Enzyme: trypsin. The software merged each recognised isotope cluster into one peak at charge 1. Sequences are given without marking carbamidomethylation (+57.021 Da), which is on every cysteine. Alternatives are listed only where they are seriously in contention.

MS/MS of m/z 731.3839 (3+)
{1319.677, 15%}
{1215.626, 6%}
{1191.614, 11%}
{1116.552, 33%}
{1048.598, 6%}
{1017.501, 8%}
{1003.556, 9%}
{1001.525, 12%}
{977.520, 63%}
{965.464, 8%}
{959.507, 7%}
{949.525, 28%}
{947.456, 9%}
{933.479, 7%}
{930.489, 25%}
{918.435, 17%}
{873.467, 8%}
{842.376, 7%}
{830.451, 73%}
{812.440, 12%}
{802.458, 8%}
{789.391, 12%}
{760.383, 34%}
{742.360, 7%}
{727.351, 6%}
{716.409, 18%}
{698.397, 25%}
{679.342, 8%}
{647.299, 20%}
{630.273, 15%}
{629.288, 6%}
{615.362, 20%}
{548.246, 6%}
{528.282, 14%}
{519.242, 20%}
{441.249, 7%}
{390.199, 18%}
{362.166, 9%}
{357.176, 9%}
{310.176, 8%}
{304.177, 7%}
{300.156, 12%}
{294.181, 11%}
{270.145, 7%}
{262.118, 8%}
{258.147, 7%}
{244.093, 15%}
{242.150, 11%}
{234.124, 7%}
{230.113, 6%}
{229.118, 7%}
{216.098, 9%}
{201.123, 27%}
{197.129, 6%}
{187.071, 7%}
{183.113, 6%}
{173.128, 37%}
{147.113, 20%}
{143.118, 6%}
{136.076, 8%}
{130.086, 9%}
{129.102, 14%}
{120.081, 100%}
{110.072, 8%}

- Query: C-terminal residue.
  The residue is lysine (K).

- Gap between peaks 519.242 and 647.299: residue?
  With a residue mass of 128.059, glutamine (Q) matches the gap of 128.057.

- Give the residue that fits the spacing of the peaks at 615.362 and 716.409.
  The spacing of 101.047 matches threonine (T), whose residue mass is 101.048.

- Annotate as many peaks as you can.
  120.081 F immonium, 129.102 y1-H2O+, 130.086 y1-NH3+, 147.113 y1+, 187.071 internal DA, 216.098 internal TN, 234.124 internal NF-CO, 242.150 internal LQ, 244.093 internal EN, 258.147 y2-H2O+, 262.118 internal NF, 304.177 b2+, 357.176 internal DAGL, 390.199 y3+, 519.242 y4+, 615.362 b5+, 629.288 y5-H2O+, 630.273 y5-NH3+, 647.299 y5+, 698.397 b6-H2O+, 716.409 b6+, 760.383 y6+, 789.391 y14++, 802.458 a7+, 812.440 b7-H2O+, 830.451 b7+, 873.467 y7+, 930.489 y8+, 949.525 a8+, 959.507 b8-H2O+, 977.520 b8+, 1001.525 y9+, 1116.552 y10+, 1191.614 b10+, 1215.626 y11+, 1319.677 b12+

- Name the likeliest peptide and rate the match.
  1) RFPTLTNFVDAGLLQENEK (99%)

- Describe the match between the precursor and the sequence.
  Calculation gives m/z 731.3831, hence an error of +1.2 ppm.

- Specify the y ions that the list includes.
  y1, y3, y4, y5, y6, y7, y8, y9, y10, y11 and y14.

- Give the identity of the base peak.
  The ion observed at m/z 120.081 is F immonium. It represents the immonium ion of phenylalanine.

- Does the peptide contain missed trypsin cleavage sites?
  1 found, after R1.